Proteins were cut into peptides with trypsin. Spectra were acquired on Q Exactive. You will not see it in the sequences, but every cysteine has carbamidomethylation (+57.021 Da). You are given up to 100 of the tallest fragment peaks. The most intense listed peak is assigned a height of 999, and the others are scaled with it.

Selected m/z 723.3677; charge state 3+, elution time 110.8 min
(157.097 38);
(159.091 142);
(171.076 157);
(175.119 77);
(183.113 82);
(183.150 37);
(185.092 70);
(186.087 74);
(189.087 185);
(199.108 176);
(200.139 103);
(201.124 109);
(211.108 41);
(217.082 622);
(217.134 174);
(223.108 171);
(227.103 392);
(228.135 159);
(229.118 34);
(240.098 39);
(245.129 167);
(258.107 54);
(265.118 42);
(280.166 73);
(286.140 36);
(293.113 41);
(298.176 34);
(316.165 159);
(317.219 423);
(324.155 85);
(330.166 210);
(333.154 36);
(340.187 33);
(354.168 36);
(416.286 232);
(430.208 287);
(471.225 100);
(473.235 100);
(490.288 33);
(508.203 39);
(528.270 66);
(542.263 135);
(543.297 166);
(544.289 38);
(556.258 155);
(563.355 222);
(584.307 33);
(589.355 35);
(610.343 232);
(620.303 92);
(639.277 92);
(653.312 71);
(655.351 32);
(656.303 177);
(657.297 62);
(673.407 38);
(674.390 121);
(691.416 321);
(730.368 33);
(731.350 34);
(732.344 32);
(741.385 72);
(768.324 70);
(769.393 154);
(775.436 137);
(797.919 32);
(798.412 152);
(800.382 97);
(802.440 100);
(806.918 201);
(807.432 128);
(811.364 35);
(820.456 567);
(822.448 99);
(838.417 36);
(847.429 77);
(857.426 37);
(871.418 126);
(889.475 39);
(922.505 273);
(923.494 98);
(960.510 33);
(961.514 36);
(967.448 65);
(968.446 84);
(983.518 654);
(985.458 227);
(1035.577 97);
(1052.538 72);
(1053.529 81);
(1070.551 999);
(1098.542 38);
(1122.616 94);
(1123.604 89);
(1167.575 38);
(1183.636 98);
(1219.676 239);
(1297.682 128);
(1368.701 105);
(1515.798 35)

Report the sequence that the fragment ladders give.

With a charge of 3+, the precursor at m/z 723.3677 amounts to 2167.081 Da as a neutral molecule.

Reading the y ions from the C-terminus, with water plus a proton (19.018) as the start:
y ion 317.219: +298.201 = a stretch that the mass alone does not identify
y ion 416.286: +99.067 = V
y ion 563.355: +147.069 = F
y ion 691.416: +128.061 = Q
y ion 820.456: +129.040 = E
y ion 983.518: +163.062 = Y
y ion 1070.551: +87.033 = S
y ion 1183.636: +113.085 = L/I
y ion 1297.682: +114.046 = N
y ion 1368.701: +71.019 = A
End of the y ladder to MH+: 799.39 = a stretch that the mass alone does not identify

Starting from a proton (1.007), the b series reads from the N-terminus:
b2 217.082: +216.075 = a mass that would fit D + T, or E + S
b3 330.166: +113.084 = L/I
b5 556.258: +226.092 = a mass that would fit E + P
b6 653.312: +97.054 = P
b7 800.382: +147.070 = F
b8 871.418: +71.036 = A
b9 985.458: +114.040 = N
b10 1098.542: +113.084 = L/I

Putting the steps together: <216.075>L<226.092>PFANLSYEQFV<298.201>. This is not a full sequence. Read L as L or I.

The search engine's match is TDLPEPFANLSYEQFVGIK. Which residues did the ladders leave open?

The gap of 216.075 is TD, calculated 216.075.
The gap of 226.092 is PE, calculated 226.095.
The gap of 298.201 is GIK, calculated 298.200.
Total: 2167.084 Da calculated, 2167.081 Da from the precursor.

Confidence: secure
Labelled peaks: 1070.55: y9, 983.52: y8, 217.08: b2, 820.46: y7, 317.22: y3, 227.10: internal PE, 691.42: y6, 430.21: internal PFAN, 416.29: y4, 985.46: b9, 563.36: y5, 330.17: b3, 806.92: y14²⁺, 189.09: a2, 656.30: internal PEPFAN, 199.11: internal PE-CO, 217.13: internal PF-CO, 245.13: internal PF, 228.14: internal NL, 316.17: internal PFA, 556.26: b5, 798.41: y14-NH3²⁺, 542.26: internal PEPFA, 1297.68: y11, 871.42: b8, 674.39: y6-NH3, 201.12: internal LS, 1368.70: y12, 200.14: internal NL-CO, 471.23: internal PEPF, 802.44: y7-H2O, 1183.64: y10, 800.38: b7, 324.16: internal PEP, 968.45: b9-NH3, 183.11: internal LS-H2O, 1053.53: y9-NH3, 186.09: internal AN, 1052.54: y9-H2O, 653.31: b6, 528.27: a5, 967.45: b9-H2O, 258.11: internal EQ, 265.12: internal YE-CO, 293.11: internal YE, 240.10: internal EQ-H2O, 508.20: internal SYEQ, 1167.58: b11-H2O, 157.10: internal VG, 1098.54: b10, 333.15: internal FAN, 1515.80: y13, 229.12: internal DL, 340.19: internal LPE, 797.92: y14-H2O²⁺